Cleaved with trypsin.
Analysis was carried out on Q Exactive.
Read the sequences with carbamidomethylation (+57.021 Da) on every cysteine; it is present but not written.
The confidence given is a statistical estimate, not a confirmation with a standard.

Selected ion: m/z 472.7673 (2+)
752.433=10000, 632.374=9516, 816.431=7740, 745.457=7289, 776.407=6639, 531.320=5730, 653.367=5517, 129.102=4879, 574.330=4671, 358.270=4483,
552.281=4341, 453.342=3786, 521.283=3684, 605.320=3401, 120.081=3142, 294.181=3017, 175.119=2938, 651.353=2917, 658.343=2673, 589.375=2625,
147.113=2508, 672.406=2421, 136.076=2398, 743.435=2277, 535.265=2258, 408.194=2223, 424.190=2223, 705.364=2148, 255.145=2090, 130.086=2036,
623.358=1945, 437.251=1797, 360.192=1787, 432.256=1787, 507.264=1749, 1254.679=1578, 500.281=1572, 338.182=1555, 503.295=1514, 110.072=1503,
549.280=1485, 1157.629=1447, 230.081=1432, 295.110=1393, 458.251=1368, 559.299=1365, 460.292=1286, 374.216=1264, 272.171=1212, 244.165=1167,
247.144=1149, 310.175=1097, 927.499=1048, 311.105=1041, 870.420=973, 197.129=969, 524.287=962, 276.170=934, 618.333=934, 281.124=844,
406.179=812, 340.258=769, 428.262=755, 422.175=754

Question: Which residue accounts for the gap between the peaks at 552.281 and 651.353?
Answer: That is a gap of 99.072, so it matches valine (V) (residue mass 99.068).

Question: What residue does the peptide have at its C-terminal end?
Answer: Residue: lysine (K).

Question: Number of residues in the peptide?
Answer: Length: 7 residues.

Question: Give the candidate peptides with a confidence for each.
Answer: KYM(ox)LVFK (99%)

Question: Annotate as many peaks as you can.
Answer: 147.113 y1, 294.181 y2, 653.367 y5, 816.431 y6, 552.281 b4, 651.353 b5, 129.102 y1-H2O, 130.086 y1-NH3, 276.170 y2-H2O, 752.433 y6-CH4SO, 422.175 b3-NH3, 524.287 a4, 623.358 a5, 360.192 M(ox)LV internal, 424.190 YM(ox)L internal, 507.264 M(ox)LVF internal, 120.081 imm. F, 136.076 imm. Y

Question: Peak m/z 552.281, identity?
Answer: That's b4 at m/z 552.281, in other words the first 4 residues (KYML), charge 1+.

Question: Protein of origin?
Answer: Exostosin-1 (EXT1, Q16394), residues 261 to 267.

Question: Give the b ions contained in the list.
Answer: b4 and b5.